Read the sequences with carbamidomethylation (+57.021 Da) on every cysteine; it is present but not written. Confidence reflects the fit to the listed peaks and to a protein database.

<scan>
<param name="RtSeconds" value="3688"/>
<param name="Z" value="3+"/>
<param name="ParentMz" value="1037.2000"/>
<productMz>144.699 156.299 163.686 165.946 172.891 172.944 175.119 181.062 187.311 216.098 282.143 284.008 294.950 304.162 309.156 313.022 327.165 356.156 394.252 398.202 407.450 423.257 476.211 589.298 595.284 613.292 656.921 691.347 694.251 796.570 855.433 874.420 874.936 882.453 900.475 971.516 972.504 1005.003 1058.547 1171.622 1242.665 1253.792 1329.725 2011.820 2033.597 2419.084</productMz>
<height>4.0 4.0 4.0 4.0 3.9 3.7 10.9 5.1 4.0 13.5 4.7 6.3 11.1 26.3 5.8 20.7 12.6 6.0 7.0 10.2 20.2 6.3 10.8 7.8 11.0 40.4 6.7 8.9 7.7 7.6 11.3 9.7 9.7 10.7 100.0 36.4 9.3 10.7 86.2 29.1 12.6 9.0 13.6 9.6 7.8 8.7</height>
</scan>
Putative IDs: {"SQPTQAPTQSNQLINTASALSAPTLLGDER": "strong, 90%"}
PTMs: none; Backbone bonds with an ion: 11 of 29; Source protein: Nucleoporin p54 (NUP54, Q7Z3B4); Protein's organism: Homo sapiens; Order taken from the database: S1-Q2, P3-A6, P7-S18, P23-L25, G27-D28
Peak assignments:
175.12,y1
216.10,b2
304.16,y2
309.16,internal QPT-H2O
327.17,internal QPT
398.20,internal PTQA
476.21,y4
589.30,y5
595.28,b6-H2O
613.29,b6
900.48,y8
971.52,y9
1058.55,y10
1171.62,y11
1242.67,y12

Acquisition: The sample under study is from Homo sapiens. The fragments were produced by HCD.